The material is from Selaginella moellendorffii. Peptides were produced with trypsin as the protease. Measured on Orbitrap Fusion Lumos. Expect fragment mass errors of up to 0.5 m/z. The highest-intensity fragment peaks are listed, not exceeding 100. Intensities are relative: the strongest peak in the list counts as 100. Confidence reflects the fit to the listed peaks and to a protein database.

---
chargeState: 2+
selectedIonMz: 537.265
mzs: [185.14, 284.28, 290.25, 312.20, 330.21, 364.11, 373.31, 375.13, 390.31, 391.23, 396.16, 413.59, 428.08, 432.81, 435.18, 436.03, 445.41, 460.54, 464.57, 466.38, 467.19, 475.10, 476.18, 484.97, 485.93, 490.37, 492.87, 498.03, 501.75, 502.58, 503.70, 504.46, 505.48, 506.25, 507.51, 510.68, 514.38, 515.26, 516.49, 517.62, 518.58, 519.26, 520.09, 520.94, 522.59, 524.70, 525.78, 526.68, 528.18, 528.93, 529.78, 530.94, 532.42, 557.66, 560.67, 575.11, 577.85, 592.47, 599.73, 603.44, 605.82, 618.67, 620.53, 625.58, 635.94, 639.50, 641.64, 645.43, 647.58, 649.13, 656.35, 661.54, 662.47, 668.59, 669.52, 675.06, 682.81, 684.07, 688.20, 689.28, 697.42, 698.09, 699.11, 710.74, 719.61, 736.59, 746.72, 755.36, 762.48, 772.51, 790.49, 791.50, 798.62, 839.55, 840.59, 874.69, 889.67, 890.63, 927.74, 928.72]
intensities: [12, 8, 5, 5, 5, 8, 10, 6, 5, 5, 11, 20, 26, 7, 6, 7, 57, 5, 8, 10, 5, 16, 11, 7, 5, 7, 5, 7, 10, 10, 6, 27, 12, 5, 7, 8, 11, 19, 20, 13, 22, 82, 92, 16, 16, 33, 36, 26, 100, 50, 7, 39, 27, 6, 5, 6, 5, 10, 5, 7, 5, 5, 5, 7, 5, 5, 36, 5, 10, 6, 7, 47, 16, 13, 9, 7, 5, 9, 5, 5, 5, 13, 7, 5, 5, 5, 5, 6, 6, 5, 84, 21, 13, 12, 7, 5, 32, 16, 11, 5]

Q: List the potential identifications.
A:
1. ALVEEGGQDR: 99%

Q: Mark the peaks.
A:
185.14,b2
284.28,b3
290.25,y2
413.59,b4
445.41,y8^2
514.38,y5-H2O or a5
528.18,prec-H2O^2
532.42,y5
661.54,y6
662.47,y6+i
772.51,y7-H2O
790.49,y7
791.50,y7+i
889.67,y8
890.63,y8+i

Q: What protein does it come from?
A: Glucosidase II subunit alpha (SELMODRAFT_169507, D8R936), residues 858 to 867; it is shared, with other genes numbering 1.

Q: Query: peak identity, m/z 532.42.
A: m/z 532.42 is due to y5, that is, the last 5 residues (GGQDR), charge 1+.

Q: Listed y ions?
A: y2, y5, y6, y7 and y8.

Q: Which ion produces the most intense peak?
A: m/z 528.18 is prec-H2O^2: the whole peptide after loss of water.